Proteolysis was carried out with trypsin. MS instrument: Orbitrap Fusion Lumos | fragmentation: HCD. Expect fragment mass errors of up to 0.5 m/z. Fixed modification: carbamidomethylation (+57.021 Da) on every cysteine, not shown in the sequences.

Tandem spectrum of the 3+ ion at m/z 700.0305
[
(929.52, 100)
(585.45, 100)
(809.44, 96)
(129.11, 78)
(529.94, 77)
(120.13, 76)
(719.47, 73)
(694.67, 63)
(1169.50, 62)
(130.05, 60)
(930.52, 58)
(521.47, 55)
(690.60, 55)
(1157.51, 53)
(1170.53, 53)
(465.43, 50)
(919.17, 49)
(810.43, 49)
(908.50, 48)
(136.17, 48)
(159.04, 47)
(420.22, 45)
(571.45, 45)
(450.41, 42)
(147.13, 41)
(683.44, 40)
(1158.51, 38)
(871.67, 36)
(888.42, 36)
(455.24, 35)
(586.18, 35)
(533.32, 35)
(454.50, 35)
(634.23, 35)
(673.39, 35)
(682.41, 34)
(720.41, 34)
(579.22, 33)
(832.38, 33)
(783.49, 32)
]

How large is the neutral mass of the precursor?
Subtract 1.00728 from the m/z and multiply the result by 3: 2097.070 Da.

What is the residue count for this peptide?
Peptide length = 17 residues.

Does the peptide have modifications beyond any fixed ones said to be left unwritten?
None to report.

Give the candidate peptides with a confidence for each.
FNHRWWGGQPLWITATK
Match confidence: 0.99

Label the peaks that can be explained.
* 147.13 = y1 +K
* 420.22 = y4 +TAT
* 533.32 = y5 +I
* 719.47 = y6 +W
* 832.38 = y7 +L
* 929.52 = y8 +P
* 465.43 = y8^2
* 586.18 = y11^2 +GGQ
* 919.17 = y15^2
* 521.47 = b8^2
* 1169.50 = b9 +Q
* 585.45 = b9^2
* 634.23 = b10^2 +P
* 690.60 = b11^2 +L
* 783.49 = b12^2 +W
* 129.11 = y1-H2O
* 120.13 = F immonium
* 159.04 = W immonium
* 720.41 = y6 isotope
* 930.52 = y8 isotope
* 1170.53 = b9 isotope

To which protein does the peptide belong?
Autotaxin (ENPP2, Q13822), residues 250 to 266.

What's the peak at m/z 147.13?
For m/z 147.13, the assignment is y1: the last residue (K), charge 1+.

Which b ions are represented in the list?
b8, b9, b10, b11 and b12.

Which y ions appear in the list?
y1, y4, y5, y6, y7, y8, y11 and y15.